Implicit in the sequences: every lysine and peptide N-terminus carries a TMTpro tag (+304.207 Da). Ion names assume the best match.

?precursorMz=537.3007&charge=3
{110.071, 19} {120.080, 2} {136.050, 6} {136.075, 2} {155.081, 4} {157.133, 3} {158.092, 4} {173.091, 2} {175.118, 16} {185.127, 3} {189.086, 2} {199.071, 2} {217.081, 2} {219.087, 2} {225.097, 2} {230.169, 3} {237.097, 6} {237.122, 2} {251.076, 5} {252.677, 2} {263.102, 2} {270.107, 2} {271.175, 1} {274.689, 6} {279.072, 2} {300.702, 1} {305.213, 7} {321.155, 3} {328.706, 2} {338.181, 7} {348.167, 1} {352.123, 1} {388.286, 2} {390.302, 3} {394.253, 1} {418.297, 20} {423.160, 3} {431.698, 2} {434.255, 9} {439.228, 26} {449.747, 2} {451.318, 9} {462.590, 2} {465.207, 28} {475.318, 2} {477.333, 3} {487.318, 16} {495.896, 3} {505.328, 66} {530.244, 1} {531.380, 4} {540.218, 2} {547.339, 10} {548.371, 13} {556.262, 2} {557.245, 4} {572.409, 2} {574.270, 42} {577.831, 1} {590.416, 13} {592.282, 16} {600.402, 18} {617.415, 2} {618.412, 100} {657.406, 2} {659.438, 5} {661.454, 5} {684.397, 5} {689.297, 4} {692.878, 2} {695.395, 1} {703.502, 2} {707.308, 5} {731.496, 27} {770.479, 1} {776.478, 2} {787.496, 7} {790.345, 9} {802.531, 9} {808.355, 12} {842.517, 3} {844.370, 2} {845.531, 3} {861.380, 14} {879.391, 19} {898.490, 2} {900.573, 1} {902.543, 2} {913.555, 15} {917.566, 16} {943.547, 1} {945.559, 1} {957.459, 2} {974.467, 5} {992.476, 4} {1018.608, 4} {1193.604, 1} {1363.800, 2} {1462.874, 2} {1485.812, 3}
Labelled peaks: 175.118 y(1); 338.181 y(2); 439.228 y(3); 592.282 y(4); 707.308 y(5); 808.355 y(6); 879.391 y(7); 992.476 y(8); 418.297 b(1); 505.328 b(2); 618.412 b(3); 731.496 b(4); 802.531 b(5); 1018.608 b(7); 158.092 y(1)-NH3; 321.155 y(2)-NH3; 574.270 y(4)-H2O; 689.297 y(5)-H2O; 790.345 y(6)-H2O; 861.380 y(7)-H2O; 974.467 y(8)-H2O; 487.318 b(2)-H2O; 600.402 b(3)-H2O; 390.302 a(1); 477.333 a(2); 590.416 a(3); 703.502 a(4); 155.081 AT-H2O internal; 157.133 IA-CO internal; 173.091 AT internal; 185.127 IA internal; 189.086 TD-CO internal; 199.071 TD-H2O internal; 217.081 TD internal; 110.071 immonium H; 136.075 immonium Y; 305.213 cleaved tag
Candidates, best first: {"LSIIATDH[+15.9949]TYR": "highly likely, 90%"}
Mods: oxidation on H8; Molecular formula: C65[13C]7H117N17[15N]2O22; Precursor error: +0.4 ppm; Share of listed intensity explained: 68%; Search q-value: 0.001; Protein: Collagen alpha-1(VI) chain (Col6a1, Q04857); Residues: 199-209; Taxon: Mus musculus; Observed mass: 1608.880 Da

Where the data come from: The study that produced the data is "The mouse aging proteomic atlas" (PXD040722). Organism of origin: Mus musculus. The sample: strain: C57BL/6J; genotype: wild type; mixed in run: ages 6, 15, 24 and 30 months. Digestion enzyme: trypsin. The peptides were measured on Orbitrap Fusion Lumos.